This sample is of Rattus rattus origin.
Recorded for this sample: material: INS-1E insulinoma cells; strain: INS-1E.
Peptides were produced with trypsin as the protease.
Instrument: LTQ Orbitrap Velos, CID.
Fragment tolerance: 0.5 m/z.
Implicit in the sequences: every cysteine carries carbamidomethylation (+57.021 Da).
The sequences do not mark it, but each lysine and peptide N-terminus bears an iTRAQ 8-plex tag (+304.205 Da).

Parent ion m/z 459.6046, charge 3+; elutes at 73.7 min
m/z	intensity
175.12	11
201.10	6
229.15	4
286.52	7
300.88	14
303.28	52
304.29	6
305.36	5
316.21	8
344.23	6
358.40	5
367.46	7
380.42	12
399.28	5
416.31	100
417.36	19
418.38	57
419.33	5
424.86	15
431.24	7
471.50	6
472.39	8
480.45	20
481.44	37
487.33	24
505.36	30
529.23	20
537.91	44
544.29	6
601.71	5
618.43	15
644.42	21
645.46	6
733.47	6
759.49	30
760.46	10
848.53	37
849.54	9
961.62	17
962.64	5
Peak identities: 175.12 y1, 303.28 y2, 358.40 b4-H2O^2+, 367.46 b4^2+, 380.42 y6^2+, 399.28 y3-NH3, 416.31 y3, 417.36 y3 isotope, 418.38 b1, 419.33 b1 isotope, 424.86 b5^2+, 480.45 y8^2+, 481.44 b6^2+, 487.33 b2-H2O, 505.36 b2, 537.91 b7^2+, 618.43 b3, 644.42 y5, 645.46 y5 isotope, 733.47 b4, 759.49 y6, 760.46 y6 isotope, 848.53 b5, 849.54 b5 isotope, 961.62 b6, 962.64 b6 isotope
Rank 1: LSLDDLLQR [very high]
Elemental formula: C53[13C]7H105N16[15N]O19
Monoisotopic mass: 1375.7978 Da
Precursor mass error: -4.2 ppm
Matched intensity: 85%
Measured neutral mass: 1375.792 Da
Order not fixed by the main ion series: none